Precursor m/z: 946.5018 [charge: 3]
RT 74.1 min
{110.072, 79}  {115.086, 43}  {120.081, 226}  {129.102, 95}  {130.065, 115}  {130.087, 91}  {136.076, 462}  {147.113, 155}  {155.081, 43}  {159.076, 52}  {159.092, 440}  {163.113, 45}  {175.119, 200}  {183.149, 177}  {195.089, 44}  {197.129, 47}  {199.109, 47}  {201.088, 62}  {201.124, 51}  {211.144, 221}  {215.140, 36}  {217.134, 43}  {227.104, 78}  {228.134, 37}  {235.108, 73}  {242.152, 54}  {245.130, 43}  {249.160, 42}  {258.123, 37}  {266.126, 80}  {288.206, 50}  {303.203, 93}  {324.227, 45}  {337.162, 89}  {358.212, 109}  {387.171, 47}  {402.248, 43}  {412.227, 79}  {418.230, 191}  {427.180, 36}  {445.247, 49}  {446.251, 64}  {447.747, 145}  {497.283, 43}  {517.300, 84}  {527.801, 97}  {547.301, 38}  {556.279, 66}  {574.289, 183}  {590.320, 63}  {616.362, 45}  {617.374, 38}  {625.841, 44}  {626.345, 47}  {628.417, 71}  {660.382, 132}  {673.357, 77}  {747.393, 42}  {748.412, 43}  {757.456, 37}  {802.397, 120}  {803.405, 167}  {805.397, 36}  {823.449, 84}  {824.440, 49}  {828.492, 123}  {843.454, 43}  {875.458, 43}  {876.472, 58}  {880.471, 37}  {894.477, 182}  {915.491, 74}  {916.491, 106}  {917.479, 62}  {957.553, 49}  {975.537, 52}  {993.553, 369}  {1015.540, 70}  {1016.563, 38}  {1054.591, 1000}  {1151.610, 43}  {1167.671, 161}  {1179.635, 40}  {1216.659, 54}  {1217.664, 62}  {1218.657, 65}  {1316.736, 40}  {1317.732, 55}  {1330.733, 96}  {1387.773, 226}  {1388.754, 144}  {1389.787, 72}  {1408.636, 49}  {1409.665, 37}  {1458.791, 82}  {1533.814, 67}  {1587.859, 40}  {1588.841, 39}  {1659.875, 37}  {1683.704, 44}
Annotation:
y1	175.119
y2	288.206
y3	402.248
y5	628.417
y6	757.456
y7	828.492
y8	957.553
y9	1054.591
y9++	527.801
y10	1167.671
y11	1330.733
y12	1387.773
y13	1458.791
y14	1587.859
b2	195.089
b3	266.126
b4	337.162
b6	547.301
b7	660.382
b8	823.449
b8++	412.227
b9	894.477
b9++	447.747
b10	993.553
b10++	497.283
b11	1179.635
b11++	590.320
b12++	625.841
b23++	1218.657
b9-H2O	876.472
b10-H2O	975.537
PI-CO internal	183.149
PE-CO internal	199.109
AE internal	201.088
PI internal	211.144
PE internal	227.104
LN internal	228.134
YA internal	235.108
WA internal	258.123
PIL internal	324.227
WAE internal	387.171
Imm-H	110.072
Imm-Y	136.076
Imm-W	159.092
b12++ iso1	626.345
Proposed peptide: GHAAPILYAVWAEAGYLPEAELLNLR, probability 99%
Molecular formula: C133H201N33O36
Calculated monoisotopic mass: 2836.4912 Da
Precursor error: -2.7 ppm
Intensity explained: 60%
Bond coverage: 22 of 25
Protein match: Transketolase (TKT, G1TAH7)
Taxon: Oryctolagus cuniculus

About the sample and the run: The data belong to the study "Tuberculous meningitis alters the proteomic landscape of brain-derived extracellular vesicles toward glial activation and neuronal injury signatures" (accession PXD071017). The sample material stems from Oryctolagus cuniculus. The proteins had been digested by trypsin. The experiment used Orbitrap Exploris 240 as its mass spectrometer.